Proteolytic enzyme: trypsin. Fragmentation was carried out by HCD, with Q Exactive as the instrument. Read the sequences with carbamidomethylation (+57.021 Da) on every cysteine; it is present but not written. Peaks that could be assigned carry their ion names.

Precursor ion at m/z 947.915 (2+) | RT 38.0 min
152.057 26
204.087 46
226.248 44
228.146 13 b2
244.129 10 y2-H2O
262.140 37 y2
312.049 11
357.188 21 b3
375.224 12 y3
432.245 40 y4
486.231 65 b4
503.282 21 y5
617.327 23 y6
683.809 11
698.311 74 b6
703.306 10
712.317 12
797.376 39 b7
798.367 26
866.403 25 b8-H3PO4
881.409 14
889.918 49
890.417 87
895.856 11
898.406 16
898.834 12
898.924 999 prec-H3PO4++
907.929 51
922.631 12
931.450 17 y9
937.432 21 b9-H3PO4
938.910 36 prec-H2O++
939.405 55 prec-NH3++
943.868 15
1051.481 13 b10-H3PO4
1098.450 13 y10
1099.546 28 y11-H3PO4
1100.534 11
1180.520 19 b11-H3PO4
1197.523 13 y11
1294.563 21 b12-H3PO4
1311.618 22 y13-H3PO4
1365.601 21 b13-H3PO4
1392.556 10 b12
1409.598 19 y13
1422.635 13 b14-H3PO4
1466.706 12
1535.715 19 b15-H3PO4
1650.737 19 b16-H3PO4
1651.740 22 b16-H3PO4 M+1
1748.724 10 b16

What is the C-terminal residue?
Lysine, K.

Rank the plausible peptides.
1. RAEEPDVS[+79.9663]ANENAGLDK, probability 99%

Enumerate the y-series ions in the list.
y2, y3, y4, y5, y6, y9, y10, y11 and y13.

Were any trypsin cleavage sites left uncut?
1 missed, following R1.

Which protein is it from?
SWR1-complex protein 4 (SWC4, Q8VZL6), residues 242 to 258.

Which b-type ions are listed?
b2, b3, b4, b6, b7, b12 and b16.